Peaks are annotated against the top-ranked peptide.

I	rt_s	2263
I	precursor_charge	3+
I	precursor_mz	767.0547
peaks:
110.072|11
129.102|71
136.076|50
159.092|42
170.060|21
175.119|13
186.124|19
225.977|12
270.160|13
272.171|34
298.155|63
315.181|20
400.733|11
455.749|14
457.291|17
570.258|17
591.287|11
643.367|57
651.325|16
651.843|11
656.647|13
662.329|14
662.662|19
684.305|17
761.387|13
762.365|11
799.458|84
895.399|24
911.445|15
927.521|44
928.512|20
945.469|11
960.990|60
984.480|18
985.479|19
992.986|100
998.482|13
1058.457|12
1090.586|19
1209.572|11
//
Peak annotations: 175.119 y1, 272.171 y2, 457.291 y3, 643.367 y4, 799.458 y6, 927.521 y7, 1090.586 y8, 992.986 y16²⁺, 662.329 y16³⁺, 315.181 b2, 998.482 b8, 1209.572 b10, 455.749 y7-NH3²⁺, 960.990 y16-CH4SO²⁺, 984.480 y16-NH3²⁺, 298.155 b2-NH3, 761.387 precursor-NH3³⁺, 570.258 internal PPM[Oxidation]ID, 684.305 internal PPM[Oxidation]IDN, 136.076 immonium Y, 159.092 immonium W, 662.662 y16³⁺ M+1
What it could be: {"WKPPM[Oxidation]IDNPNYQGVWK[Carbamidomethyl]PR": "85%", "something else": "15%"}
Modified residues: oxidation on M5 and carbamidomethylation on K16
Chemical formula: C106H155N29O27S
Share of listed intensity explained: 70%
Bond coverage: 9 of 17
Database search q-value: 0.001
Neutral mass: 2298.142 Da
Stretches of unproven order: W1-K2, P3-N8, P9-N10, G13-V14

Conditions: Species sampled: Scophthalmus maximus. Turbot were injected intraperitoneally with PBS, live Edwardsiella piscicida EIB202, or inactivated EIB202 to test how immune stimulation changes the liver lipid droplet proteome. Liver lipid droplets were isolated 48 hours after injection and analysed by label-free quantitative proteomics. The sample: material: liver lipid droplets; time: 48 hours post-injection; treatment: PBS injection (control). Enzyme used for proteolysis: trypsin. These are HCD spectra acquired on Q Exactive HF.